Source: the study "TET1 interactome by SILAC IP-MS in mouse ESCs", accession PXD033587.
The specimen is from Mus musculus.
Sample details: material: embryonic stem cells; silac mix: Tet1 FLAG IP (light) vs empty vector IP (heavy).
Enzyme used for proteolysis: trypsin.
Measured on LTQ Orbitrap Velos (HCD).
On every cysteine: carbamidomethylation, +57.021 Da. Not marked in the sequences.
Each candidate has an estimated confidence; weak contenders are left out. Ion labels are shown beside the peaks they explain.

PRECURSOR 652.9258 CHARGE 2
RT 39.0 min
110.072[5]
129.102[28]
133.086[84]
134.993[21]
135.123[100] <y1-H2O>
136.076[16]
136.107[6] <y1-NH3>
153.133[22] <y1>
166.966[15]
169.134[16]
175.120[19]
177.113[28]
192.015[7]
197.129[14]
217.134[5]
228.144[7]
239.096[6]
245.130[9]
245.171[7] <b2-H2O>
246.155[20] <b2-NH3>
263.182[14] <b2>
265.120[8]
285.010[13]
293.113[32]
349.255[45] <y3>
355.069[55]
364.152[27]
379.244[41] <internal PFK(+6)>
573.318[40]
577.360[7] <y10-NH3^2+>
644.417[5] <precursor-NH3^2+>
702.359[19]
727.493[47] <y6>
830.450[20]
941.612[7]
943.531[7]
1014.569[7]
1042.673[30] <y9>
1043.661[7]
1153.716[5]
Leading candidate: K(+6)QTTLPFK(+6)PVK(+6)
Assignment confidence: 0.99
Runners-up: none
PTMs: a heavy SILAC label on K1, a heavy SILAC label on K8 and a heavy SILAC label on K11; Formula: C43[13C]18H103N15O15; Explained intensity: 39%; Precursor neutral mass: 1303.837 Da